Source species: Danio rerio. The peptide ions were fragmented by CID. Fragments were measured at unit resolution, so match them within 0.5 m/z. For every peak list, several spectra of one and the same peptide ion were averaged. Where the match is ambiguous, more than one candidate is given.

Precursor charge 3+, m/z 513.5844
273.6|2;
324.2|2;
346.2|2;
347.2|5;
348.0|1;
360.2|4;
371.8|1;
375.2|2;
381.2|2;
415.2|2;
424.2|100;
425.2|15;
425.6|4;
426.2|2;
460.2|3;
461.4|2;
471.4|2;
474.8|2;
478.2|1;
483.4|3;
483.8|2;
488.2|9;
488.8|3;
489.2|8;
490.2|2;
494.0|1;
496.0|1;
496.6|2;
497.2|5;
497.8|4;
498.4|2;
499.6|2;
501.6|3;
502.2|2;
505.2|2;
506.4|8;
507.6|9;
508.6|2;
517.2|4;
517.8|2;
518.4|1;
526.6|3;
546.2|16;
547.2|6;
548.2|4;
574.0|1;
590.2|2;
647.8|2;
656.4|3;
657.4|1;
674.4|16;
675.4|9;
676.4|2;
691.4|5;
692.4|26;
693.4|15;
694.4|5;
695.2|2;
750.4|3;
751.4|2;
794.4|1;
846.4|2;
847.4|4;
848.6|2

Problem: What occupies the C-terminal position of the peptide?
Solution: That is arginine (R).

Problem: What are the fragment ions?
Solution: y3 +NAR at 360.2, y5 +GE at 546.2, y6 +F at 693.4, y7 +G at 750.4, y8 +P at 847.4, b5 at 506.4, b6 +W at 692.4, b8 +PG at 846.4, b6-H2O at 674.4, y8^2+ or b8^2+ at 424.2, b5-H2O or b9-H2O^2+ at 488.2, p-H2O^3+ at 507.6, y5 M+1 at 547.2, b6-H2O M+1 at 675.4, y6 M+1 at 694.4, y7 M+1 at 751.4, y8 M+1 at 848.6

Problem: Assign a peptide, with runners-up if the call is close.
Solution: TGSFLWPGFGENAR
Reliability: almost certain, 99%
Not ruled out: none close

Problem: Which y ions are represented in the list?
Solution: y3, y5, y6, y7 and y8.

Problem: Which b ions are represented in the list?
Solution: b5, b6 and b8.

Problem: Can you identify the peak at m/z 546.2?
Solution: The peak at m/z 546.2 is y5: the last 5 residues (GENAR), charge 1+.